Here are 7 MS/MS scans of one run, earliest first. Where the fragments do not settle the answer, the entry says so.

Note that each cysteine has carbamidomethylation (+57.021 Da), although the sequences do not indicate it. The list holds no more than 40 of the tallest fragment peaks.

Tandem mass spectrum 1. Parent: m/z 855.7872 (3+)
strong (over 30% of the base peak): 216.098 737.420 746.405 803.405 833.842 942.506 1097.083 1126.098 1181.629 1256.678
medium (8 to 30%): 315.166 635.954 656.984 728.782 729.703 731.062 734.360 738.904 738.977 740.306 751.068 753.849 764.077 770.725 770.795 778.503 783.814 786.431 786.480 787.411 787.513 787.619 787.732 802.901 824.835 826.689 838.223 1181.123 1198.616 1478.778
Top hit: SQVPAAQPTAETKPATAAVPTSQSVK [about even, 60%] or something unlisted [about even, 40%]
Fragment ions:
  746.405 y7
  1256.678 y13
  942.506 y19++
  1126.098 y23++
  751.068 y23+++
  216.098 b2
  315.166 b3

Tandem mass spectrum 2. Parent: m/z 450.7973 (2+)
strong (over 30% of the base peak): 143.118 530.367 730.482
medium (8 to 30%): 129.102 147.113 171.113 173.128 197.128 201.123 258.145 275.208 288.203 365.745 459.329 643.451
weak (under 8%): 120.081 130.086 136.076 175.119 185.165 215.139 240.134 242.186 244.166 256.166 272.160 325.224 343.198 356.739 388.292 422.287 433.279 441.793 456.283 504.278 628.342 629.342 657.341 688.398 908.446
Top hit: KEALAKIK [about even, 55%] or DVKVALKK [less likely, 15%] or KAELAKIK [less likely, 5%] or something unlisted [less likely, 25%]
Fragment ions (best match):
  147.113 y1
  388.292 y3
  459.329 y4
  643.451 y6
  258.145 b2
  129.102 y1-H2O
  130.086 y1-NH3
  242.186 y2-H2O
  240.134 b2-H2O
  441.793 prec-H2O++

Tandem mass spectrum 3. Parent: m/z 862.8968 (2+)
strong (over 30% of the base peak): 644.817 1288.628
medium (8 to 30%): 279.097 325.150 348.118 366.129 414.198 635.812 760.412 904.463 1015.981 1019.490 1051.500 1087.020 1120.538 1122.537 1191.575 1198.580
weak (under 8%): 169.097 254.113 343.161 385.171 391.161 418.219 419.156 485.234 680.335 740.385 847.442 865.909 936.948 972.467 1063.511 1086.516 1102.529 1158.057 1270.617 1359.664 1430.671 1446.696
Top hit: unidentified

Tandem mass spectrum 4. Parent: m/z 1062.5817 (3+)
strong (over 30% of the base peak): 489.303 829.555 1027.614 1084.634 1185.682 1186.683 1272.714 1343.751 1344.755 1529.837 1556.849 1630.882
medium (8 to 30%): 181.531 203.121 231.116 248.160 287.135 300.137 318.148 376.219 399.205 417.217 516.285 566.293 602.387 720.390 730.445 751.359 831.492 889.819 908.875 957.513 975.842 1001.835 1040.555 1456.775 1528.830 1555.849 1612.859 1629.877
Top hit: not identified
Some peaks fit a peptide that may have been co-isolated: VMSVVQTKPVQTSAVTGQASTGPVTQIIQTK/3 at m/z 1062.25, with b2 231.116, y2 248.160, b3 318.148, y3 376.219, b4 417.217, y4 489.303, b5 516.285, y5 602.387, y6 730.445, y7 831.492, y9 1027.614, y10 1084.634, y11 1185.682, y12 1272.714, y13 1343.751, b14 1456.775, y15 1528.830, b15 1555.849, y16 1629.877

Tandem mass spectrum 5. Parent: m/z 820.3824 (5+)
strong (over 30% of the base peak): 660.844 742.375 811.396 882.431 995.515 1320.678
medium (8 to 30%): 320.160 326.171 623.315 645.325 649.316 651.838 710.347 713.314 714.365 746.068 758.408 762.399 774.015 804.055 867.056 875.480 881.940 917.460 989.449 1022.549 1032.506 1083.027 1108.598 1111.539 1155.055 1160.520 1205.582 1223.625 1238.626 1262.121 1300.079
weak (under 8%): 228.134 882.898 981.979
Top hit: unknown
Some peaks fit a peptide that may have been co-isolated: GVYPDLLATSGDYLR/2 at m/z 820.42, with b3 320.160, y5 623.315, b6 645.325, y6 710.347, b7 758.408, y7 811.396, y8 882.431, y9 995.515, y10 1108.598, y11 1223.625, y12 1320.678

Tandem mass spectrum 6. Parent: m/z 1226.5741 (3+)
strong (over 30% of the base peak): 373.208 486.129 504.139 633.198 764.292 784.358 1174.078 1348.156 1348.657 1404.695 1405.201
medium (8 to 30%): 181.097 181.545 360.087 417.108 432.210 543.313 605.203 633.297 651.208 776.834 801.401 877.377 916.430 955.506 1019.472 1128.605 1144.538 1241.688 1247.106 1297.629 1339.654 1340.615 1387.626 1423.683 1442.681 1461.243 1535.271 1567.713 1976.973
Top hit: no reliable match

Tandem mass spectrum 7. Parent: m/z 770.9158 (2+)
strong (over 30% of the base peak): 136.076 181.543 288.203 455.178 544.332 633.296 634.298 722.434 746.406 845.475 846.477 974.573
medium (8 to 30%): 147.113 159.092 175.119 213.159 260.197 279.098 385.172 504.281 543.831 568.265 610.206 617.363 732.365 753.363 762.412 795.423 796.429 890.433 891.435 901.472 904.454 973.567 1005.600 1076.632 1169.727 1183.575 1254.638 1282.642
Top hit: no reliable match

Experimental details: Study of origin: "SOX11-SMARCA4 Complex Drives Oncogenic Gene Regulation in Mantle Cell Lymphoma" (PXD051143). Sample origin: Homo sapiens. Proteolysis was carried out with trypsin. For these measurements the instrument was Orbitrap Fusion Lumos and fragmentation was done by HCD.